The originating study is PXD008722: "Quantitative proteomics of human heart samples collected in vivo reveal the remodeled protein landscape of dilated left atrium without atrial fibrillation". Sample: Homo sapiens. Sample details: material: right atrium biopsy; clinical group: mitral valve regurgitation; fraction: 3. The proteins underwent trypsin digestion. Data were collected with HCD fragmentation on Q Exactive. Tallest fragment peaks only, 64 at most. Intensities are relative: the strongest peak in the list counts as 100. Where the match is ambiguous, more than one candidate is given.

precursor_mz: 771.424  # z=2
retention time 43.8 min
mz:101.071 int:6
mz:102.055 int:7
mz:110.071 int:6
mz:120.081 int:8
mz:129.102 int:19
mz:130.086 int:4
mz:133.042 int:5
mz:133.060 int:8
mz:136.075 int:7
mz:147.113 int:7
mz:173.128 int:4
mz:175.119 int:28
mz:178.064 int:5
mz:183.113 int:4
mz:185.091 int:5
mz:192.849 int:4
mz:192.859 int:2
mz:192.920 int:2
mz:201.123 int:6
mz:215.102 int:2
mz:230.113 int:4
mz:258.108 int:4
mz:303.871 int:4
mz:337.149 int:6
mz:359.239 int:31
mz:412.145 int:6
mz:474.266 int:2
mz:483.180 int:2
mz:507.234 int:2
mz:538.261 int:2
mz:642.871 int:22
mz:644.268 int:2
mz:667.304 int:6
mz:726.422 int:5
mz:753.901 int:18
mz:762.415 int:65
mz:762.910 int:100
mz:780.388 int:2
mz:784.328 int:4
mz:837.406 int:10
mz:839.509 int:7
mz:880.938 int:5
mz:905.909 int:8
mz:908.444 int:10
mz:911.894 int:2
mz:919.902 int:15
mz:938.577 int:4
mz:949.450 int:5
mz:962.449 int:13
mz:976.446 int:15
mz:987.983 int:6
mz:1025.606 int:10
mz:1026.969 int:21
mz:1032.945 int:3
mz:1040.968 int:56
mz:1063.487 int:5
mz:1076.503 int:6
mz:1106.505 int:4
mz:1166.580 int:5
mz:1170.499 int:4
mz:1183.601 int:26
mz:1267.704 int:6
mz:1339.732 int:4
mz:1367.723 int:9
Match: QENGASVILRDIAR, 90%
Modified residues: none
Formula: C64H112N22O22
Share of listed intensity explained: 52%
Bonds covered: 4 of 13
Source protein: Elongation factor 1-delta (EEF1D, P29692)
Organism: Homo sapiens
Precursor neutral mass: 1540.833 Da
What each peak is:
a1+ 101.07
immonium E 102.06
y1+ 175.12
a2+ 230.11
b2+ 258.11
y3+ 359.24
b4-NH3+ 412.15
y4+ 474.27
b5-NH3+ 483.18
y12++ 642.87
y6-NH3+ 726.42
precursor-H2O++ 762.42
precursor-NH3++ 762.91
y7-NH3+ 839.51
y8-NH3+ 938.58
y9-NH3+ 1025.61
b11-NH3+ 1166.58
b11+ 1183.60
y12-NH3+ 1267.70
a13+ 1339.73
b13+ 1367.72